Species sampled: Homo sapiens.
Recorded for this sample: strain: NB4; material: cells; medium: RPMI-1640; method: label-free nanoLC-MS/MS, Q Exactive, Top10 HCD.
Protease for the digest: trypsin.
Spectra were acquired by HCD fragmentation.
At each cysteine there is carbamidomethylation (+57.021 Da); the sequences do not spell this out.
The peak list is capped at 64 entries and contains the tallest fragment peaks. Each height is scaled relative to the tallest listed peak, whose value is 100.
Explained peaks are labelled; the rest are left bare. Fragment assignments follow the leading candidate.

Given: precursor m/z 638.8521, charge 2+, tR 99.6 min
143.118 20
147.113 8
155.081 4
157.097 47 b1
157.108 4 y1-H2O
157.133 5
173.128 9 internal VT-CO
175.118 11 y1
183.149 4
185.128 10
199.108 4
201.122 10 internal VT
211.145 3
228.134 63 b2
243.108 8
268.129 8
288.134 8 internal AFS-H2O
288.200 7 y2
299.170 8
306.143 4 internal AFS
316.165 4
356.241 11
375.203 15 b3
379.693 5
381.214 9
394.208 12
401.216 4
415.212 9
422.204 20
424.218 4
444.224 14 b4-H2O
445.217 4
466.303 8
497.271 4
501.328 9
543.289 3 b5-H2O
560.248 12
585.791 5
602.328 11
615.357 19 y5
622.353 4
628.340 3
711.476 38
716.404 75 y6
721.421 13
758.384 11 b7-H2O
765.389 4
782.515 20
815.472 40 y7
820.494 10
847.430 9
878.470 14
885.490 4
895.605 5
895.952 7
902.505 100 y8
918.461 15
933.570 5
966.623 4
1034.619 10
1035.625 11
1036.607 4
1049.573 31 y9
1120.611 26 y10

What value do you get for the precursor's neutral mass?
1275.690 Da, where the mass equals 2 times (m/z − 1.00728).

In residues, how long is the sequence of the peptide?
Residues: 11.

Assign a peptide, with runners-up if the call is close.
[+43.0058]-LAFSVTNNVIR
ID confidence: near certain